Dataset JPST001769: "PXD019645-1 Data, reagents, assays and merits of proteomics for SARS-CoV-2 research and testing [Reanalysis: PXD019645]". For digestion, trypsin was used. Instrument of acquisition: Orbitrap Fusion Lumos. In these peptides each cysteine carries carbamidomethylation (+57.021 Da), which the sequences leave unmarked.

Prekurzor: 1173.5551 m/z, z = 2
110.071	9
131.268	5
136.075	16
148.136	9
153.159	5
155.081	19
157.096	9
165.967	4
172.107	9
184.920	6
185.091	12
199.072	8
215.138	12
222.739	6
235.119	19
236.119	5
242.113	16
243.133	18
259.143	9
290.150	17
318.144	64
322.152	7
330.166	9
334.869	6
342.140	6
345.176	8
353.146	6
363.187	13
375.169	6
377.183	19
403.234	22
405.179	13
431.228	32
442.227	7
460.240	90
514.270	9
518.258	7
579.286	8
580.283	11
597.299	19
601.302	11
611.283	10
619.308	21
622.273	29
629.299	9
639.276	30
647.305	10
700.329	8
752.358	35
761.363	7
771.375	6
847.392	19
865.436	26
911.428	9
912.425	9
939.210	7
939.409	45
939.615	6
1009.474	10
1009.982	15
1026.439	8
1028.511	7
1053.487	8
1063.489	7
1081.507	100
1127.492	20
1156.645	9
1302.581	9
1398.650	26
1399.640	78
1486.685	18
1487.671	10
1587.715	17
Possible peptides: {"IESPGYLTSPGYPHSYHPSEK": "probable"}
Precursor mass error: -0.3 ppm | Share of listed intensity explained: 46% | Bond coverage: 9 of 20 | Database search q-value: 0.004 | Precursor neutral mass: 2345.096 Da
Ion assignments:
imm(H)	110.071
imm(Y)	136.075
a2	215.138
SPG internal	242.113
b2	243.133
PGY internal	318.144
PHS internal	322.152
b3	330.166
y3-18	345.176
y3	363.187
SPGY internal	405.179
PGYL internal	431.228
y4-18	442.227
y4	460.240
y5-18	579.286
y5	597.299
a6	619.308
PHSYH internal	622.273
b6-18	629.299
b6	647.305
y7	847.392
y9-18	1063.489
y9	1081.507
y12	1398.650